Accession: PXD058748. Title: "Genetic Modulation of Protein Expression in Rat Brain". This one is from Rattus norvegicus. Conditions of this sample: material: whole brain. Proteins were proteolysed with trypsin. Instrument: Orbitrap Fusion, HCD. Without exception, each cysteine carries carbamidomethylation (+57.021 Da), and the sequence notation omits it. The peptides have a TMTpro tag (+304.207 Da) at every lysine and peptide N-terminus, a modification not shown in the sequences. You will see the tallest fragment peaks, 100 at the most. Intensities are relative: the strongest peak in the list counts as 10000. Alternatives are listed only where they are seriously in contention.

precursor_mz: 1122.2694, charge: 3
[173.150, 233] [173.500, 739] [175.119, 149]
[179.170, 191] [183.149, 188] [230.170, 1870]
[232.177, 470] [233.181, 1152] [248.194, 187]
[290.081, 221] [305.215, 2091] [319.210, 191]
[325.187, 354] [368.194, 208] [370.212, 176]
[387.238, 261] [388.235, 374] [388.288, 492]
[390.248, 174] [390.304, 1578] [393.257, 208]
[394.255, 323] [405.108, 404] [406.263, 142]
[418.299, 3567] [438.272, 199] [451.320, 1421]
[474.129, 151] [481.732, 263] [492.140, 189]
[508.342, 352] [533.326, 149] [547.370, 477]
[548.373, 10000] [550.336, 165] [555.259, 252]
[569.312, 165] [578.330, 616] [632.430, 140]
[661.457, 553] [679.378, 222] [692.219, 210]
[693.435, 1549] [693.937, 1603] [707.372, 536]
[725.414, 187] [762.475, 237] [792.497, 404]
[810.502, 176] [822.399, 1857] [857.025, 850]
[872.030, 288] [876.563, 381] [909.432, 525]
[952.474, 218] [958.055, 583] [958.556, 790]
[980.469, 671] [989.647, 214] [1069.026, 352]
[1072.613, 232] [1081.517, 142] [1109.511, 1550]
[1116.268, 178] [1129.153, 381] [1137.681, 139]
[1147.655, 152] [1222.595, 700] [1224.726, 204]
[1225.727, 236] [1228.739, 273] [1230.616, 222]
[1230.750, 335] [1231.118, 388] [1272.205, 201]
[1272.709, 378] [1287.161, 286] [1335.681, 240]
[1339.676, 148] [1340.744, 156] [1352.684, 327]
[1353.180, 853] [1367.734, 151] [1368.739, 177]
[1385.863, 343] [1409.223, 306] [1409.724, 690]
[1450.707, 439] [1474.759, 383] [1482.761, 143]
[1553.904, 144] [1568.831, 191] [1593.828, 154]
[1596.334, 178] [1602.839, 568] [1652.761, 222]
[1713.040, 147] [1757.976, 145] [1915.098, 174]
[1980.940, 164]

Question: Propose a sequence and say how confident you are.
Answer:
  ICEDSAEILDSDVLDRPLNIMIPK | firm

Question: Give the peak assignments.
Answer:
* 290.081 = int CE
* 305.215 = whole tag
* 325.187 = int PLN
* 388.235 = y4-NH3++
* 390.304 = a1
* 405.108 = int CED
* 418.299 = b1
* 438.272 = int PLNI
* 451.320 = y1
* 492.140 = int CEDS
* 548.373 = y2
* 550.336 = a2
* 569.312 = int PLNIM
* 578.330 = b2
* 661.457 = y3
* 679.378 = a3
* 693.435 = y9++
* 693.937 = y9++ M+1
* 707.372 = b3
* 792.497 = y4
* 822.399 = b4
* 857.025 = y12++
* 909.432 = b5
* 952.474 = a6
* 958.055 = y14++
* 958.556 = y14++ M+1
* 980.469 = b6
* 1081.517 = a7
* 1109.511 = b7
* 1116.268 = p-H2O+++
* 1222.595 = b8
* 1230.616 = b19++
* 1231.118 = b19++ M+1
* 1272.205 = y20++
* 1272.709 = y20++ M+1
* 1287.161 = b20++
* 1335.681 = b9
* 1352.684 = b21++
* 1353.180 = b21++ M+1
* 1385.863 = y9
* 1409.223 = b22++
* 1409.724 = b22++ M+1
* 1450.707 = b10
* 1652.761 = b12
* 1713.040 = y12
* 1915.098 = y14

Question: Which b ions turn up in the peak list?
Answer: b1, b2, b3, b4, b5, b6, b7, b8, b9, b10, b12, b19, b20, b21 and b22.